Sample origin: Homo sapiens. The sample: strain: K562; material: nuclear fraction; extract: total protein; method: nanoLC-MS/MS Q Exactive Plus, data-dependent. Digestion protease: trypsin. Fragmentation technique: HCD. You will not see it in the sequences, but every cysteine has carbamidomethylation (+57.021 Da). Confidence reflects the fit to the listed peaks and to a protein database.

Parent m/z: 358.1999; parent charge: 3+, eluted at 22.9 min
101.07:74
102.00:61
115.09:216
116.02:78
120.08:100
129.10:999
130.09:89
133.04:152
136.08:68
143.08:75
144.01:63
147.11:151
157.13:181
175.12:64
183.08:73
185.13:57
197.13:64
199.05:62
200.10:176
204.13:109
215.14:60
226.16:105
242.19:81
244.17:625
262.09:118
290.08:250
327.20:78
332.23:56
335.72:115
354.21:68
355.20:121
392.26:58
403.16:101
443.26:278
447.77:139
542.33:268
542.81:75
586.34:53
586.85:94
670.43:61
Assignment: CEIKVAQPK [0.99]
Mods: only the fixed ones
Chemical formula: C46H81N13O14S
Calculated monoisotopic mass: 1071.5747 Da
Precursor error: +3.0 ppm
Bonds covered: 6 of 8
Explained peaks:
147.11: y1 +K
244.17: y2 +P
443.26: y4 +AQ
542.33: y5 +V
670.43: y6 +K
335.72: y6^2
392.26: y7^2 +I
290.08: b2 +CE
403.16: b3 +I
129.10: y1-H2O
130.09: y1-NH3
226.16: y2-H2O
354.21: y3-H2O
355.20: y3-NH3
327.20: y6-NH3^2
447.77: y8-H2O^2
133.04: a1
262.09: a2
200.10: internal AQ
242.19: internal IK
101.07: Imm-Q